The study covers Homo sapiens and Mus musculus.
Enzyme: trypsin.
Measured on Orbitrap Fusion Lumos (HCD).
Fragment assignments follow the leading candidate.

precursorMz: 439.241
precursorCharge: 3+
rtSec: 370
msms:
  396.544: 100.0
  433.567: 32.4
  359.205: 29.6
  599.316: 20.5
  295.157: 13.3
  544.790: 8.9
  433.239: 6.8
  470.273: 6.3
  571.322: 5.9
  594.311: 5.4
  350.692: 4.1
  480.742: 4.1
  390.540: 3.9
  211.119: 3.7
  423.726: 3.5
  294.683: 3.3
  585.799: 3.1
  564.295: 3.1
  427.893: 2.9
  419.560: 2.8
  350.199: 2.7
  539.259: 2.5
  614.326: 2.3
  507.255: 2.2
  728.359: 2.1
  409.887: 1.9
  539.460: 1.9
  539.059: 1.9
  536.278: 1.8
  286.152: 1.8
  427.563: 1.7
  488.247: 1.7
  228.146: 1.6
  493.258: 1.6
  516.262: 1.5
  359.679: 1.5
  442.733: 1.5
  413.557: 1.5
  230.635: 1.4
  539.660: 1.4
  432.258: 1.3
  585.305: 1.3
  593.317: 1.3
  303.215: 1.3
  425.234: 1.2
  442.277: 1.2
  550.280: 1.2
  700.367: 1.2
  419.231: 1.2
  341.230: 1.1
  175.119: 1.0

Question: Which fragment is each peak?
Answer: 303.22 (y2); 432.26 (y3); 294.68 (y4²⁺); 359.21 (y5²⁺); 423.73 (y6²⁺); 488.25 (y7²⁺); 544.79 (y8²⁺); 228.15 (b2); 341.23 (b3); 470.27 (b4); 599.32 (b5); 728.36 (b6); 442.73 (b7²⁺); 507.26 (b8²⁺); 585.31 (b9²⁺); 350.20 (y5-H2O²⁺); 350.69 (y5-NH3²⁺); 536.28 (y8-NH3²⁺); 614.33 (y9-NH3²⁺); 211.12 (b2-NH3); 442.28 (a4); 571.32 (a5); 700.37 (a6); 433.24 (p-H2O³⁺); 433.57 (p-NH3³⁺); 286.15 (int(ER))

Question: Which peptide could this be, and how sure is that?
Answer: ARLEEERERK, confident, 99%

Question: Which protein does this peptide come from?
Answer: Afadin (AFDN, P55196, Homo sapiens), residues 1424 to 1433; it is shared, with other genes numbering 1.

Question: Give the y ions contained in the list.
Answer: y2, y3, y4, y5, y6, y7 and y8.

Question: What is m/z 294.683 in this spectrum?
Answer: It is y4²⁺ at m/z 294.683: the last 4 residues (RERK), charge 2+.

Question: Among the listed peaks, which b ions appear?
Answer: b2, b3, b4, b5, b6, b7, b8 and b9.